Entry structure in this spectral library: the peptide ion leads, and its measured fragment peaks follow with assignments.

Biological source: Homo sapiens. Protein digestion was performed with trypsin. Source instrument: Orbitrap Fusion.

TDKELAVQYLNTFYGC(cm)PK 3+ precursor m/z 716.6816
166.085:6
171.075:3
171.112:9 (internal AV)
173.419:16
189.088:3 (a2+)
201.122:3
211.108:2
216.097:5 (internal NT)
217.080:4 (b2+)
221.128:3
226.154:5 (y2-H2O+)
228.133:12 (internal VQ)
237.123:3
244.164:34 (y2+)
247.107:3
249.158:9 (internal YL-CO)
264.133:4 (internal QY-CO)
277.154:4 (internal YL)
283.142:3
292.128:4 (internal QY)
299.170:3 (internal AVQ)
300.155:5
314.170:3 (internal ELA)
315.676:3
345.172:2 (b3+)
361.217:6
365.206:3
379.209:6 (b7++)
387.173:3
387.721:5
391.197:5 (internal VQY)
405.180:9 (y3+)
428.188:5 (y7-H2O++)
429.239:5
434.234:4 (b8-H2O++)
442.266:4 (internal KELA)
443.237:17 (b8++)
450.759:6
462.201:27 (y4+)
474.220:8 (b4+)
485.213:7 (y8-H2O++)
485.708:6
490.261:20
502.260:2
510.769:4
515.763:3 (b9-H2O++)
524.767:10 (b9++)
541.332:6
542.253:5
575.316:2
585.261:4
587.303:14 (b5+)
589.327:15
625.263:47 (y5+)
640.328:8 (b6-H2O+)
658.340:47 (b6+)
669.388:6
678.802:6
687.314:9 (y11-H2O++)
687.807:5 (y11-NH3++)
689.356:3
702.417:4
705.336:3
727.242:3
729.414:6 (a7+)
731.611:2
739.393:7 (b7-H2O+)
757.407:39 (b7+)
769.373:4
772.334:41 (y6+)
787.411:3
821.400:4
844.419:7
855.376:4 (y7-H2O+)
867.452:7 (b8-H2O+)
868.447:7 (b8-NH3+)
873.378:36 (y7+)
882.512:3
885.465:44 (b8+)
900.511:7
949.447:4
954.185:4
960.194:3
969.410:17 (y8-H2O+)
970.399:31 (y8-NH3+)
972.386:3
987.420:100 (y8+)
1030.527:4 (b9-H2O+)
1031.514:6
1048.528:30 (b9+)
1082.502:5 (y9-H2O+)
1083.484:17 (y9-NH3+)
1100.506:34 (y9+)
1102.498:4
1109.087:3
1161.626:6
1245.557:8 (y10-H2O+)
1246.555:13
1263.568:33 (y10+)
1391.639:4 (y11+)
Reliability: 99%

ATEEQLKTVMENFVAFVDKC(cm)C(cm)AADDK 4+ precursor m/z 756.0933
166.231:5
173.092:16 (b2+)
173.421:100
262.139:20 (y2+)
276.544:6
278.039:7
289.121:8
334.140:37
352.771:6
369.139:8 (internal EEQ-H2O)
375.134:7 (internal MEN)
387.150:8 (internal EEQ)
405.214:9
419.226:12
423.222:14
447.224:24
476.252:13
480.577:8
480.678:8
480.762:8
504.254:18
533.070:7
570.294:10
573.267:18
591.280:15
657.314:7
665.768:18 (y11++)
701.289:50 (y12++)
738.343:13
750.820:43 (y13++)
751.590:9 (precursor-H2O++++)
784.350:11
824.355:14 (y14++)
841.273:17 (y7+)
873.068:8
881.376:30 (y15++)
883.451:12 (b8-H2O+)
901.452:18 (b8+)
901.735:14
907.405:20 (y23+++)
907.727:14
944.423:19
945.406:10
945.895:30 (y16++)
950.428:36 (y24+++)
982.467:7
984.105:11 (y25+++)
984.770:14
1000.518:10 (b9+)
1011.420:36 (y17++)
1060.961:10 (y18++)
1084.387:13 (y9+)
1111.483:19 (y19++)
1111.969:13
1183.458:20 (y10+)
1330.528:17 (y11+)
1401.562:23 (y12+)
Reliability: 99%